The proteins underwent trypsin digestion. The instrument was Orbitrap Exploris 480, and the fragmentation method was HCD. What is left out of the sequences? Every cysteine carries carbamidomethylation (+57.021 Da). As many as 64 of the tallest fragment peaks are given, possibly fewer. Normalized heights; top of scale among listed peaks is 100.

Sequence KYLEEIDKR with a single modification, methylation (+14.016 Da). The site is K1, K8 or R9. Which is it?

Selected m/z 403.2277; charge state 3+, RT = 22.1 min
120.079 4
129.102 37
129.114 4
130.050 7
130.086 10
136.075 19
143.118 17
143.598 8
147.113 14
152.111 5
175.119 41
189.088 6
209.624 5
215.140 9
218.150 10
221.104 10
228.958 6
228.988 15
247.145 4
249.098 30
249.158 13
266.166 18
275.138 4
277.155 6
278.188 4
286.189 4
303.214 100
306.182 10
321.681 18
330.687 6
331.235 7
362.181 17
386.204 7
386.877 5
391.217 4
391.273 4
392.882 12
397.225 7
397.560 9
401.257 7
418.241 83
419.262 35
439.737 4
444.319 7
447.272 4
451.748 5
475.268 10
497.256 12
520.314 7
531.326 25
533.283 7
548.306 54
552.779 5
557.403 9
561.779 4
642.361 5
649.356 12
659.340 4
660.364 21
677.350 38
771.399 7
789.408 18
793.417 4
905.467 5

The site is K1: K[Methyl]YLEEIDKR. Localization to K1 is in line with y2 at 303.214, y3 at 418.241 and b4 at 548.306; localization to K8 is not. Agreement with y2 at 303.214, y3 at 418.241 and b4 at 548.306 is found for K1 but not for R9.

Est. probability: 90%
Peak labels:
129.114,immonium R
136.075,immonium Y
143.598,y2-NH3^2
152.111,y2^2
175.119,y1
209.624,y3^2
249.158,int. YL-CO
266.166,y4^2
277.155,int. YL
278.188,a2
286.189,y2-NH3
303.214,y2
306.182,b2
321.681,y5-H2O^2
330.687,y5^2
386.204,y6-H2O^2
391.273,a3
397.225,p-H2O^3
397.560,p-H2O^3 isotope
401.257,b3-H2O
418.241,y3
419.262,b3
451.748,y7^2
520.314,a4
531.326,y4
533.283,y8^2
548.306,b4
642.361,y5-H2O
649.356,a5
659.340,b5-H2O
660.364,y5
677.350,b5
771.399,y6-H2O
789.408,y6
905.467,b7